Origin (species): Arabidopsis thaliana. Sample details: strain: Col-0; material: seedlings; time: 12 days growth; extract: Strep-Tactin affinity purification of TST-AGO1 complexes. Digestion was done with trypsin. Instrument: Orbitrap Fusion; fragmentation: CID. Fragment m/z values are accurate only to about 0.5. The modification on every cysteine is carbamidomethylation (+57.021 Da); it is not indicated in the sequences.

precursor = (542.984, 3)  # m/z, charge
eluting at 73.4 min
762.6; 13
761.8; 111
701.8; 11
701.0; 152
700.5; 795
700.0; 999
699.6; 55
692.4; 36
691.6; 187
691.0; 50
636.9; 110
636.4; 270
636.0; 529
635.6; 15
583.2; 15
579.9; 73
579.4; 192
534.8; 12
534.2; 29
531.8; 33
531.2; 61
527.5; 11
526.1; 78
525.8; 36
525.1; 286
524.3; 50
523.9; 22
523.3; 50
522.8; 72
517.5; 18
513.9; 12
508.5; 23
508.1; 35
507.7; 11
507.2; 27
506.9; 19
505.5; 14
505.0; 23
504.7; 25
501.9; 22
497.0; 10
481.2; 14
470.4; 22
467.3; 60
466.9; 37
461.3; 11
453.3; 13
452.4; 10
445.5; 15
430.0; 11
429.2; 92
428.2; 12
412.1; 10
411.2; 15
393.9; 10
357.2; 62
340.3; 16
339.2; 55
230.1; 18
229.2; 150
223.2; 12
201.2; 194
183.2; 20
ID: DLQLLEEIIDKGLK [90%]
Monoisotopic mass: 1625.9240 Da | Matched intensity: 42% | Bonds covered: 4 of 13 | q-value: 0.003 | Measured neutral mass: 1625.930 Da | Order not fixed by the main ion series: D1-L2, E6-K14
Peak annotations: y9²⁺ = 522.8; y10²⁺ = 579.4; y11²⁺ = 636.0; y12²⁺ = 700.0; b2 = 229.2; b3 = 357.2; b4 = 470.4; b3-H2O = 339.2; a2 = 201.2